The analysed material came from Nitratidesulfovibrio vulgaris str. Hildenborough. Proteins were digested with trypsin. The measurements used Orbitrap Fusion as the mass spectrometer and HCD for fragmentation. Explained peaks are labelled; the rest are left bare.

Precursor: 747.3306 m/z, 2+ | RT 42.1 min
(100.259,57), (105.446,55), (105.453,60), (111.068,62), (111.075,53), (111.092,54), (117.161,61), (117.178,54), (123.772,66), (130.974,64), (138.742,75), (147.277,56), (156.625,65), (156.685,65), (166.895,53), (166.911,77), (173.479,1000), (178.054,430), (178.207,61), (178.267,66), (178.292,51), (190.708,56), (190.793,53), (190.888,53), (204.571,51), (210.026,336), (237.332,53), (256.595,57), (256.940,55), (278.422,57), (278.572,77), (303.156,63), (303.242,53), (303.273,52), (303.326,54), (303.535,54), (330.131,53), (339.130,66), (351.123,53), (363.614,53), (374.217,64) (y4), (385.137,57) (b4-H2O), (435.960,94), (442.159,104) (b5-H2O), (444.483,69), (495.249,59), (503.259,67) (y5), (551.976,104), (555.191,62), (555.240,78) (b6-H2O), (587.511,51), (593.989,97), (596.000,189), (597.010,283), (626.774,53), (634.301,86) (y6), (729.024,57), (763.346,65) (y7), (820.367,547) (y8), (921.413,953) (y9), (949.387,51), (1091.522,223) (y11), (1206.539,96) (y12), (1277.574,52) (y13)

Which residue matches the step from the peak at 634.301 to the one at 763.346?
The match is glutamate (E): gap 129.045, residue mass 129.043.

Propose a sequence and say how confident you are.
ESADGLTGEMEAAGR
Conf.: 99%

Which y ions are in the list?
y4, y5, y6, y7, y8, y9, y11, y12 and y13.

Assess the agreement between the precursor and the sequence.
Referenced to the computed m/z of 747.3305, the error is +0.2 ppm.

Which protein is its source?
Methyl-accepting chemotaxis protein (DVU_0668, Q72EB0), residues 493 to 507.